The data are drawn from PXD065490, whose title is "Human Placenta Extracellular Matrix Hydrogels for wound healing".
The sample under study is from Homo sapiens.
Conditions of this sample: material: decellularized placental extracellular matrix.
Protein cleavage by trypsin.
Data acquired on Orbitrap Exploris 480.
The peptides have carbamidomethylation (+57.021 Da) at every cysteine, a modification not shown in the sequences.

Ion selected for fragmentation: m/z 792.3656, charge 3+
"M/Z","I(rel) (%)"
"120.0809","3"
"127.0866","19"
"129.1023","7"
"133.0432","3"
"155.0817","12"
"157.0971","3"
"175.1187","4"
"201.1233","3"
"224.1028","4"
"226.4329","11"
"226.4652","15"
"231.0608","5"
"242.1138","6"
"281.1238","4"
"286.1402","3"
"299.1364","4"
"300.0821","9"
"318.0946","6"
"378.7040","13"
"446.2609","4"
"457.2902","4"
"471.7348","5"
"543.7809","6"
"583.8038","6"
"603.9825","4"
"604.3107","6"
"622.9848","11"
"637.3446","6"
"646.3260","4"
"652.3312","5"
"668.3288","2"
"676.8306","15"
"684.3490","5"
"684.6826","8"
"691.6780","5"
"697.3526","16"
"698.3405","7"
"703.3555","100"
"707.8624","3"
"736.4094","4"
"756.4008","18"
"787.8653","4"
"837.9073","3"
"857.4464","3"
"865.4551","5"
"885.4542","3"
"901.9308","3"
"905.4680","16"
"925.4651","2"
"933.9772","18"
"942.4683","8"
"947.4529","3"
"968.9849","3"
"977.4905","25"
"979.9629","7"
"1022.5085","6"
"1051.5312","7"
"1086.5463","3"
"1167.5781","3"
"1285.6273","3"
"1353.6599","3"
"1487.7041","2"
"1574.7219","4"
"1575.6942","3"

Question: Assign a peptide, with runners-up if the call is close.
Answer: DDSVGVEVSSDSFWEVGNYKR 99%

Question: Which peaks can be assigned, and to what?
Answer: y1 at 175.12 | y5 at 637.34 | y6 at 736.41 | y7 at 865.46 | y8 at 1051.53 | y10 at 1285.63 | y12 at 1487.70 | y13 at 1574.72 | y13++ at 787.87 | y15++ at 901.93 | y17++ at 979.96 | b2 at 231.06 | b3 at 318.09 | b3-H2O at 300.08 | imm F at 120.08

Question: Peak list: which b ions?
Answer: b2 and b3.

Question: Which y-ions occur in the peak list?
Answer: y1, y5, y6, y7, y8, y10, y12, y13, y15 and y17.

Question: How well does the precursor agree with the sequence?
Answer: A theoretical m/z of 792.3644 puts the error at +1.5 ppm.

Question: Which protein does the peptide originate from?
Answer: Protein kinase C and casein kinase substrate in neurons protein 2 (PACSIN2, Q9UNF0), residues 6 to 26.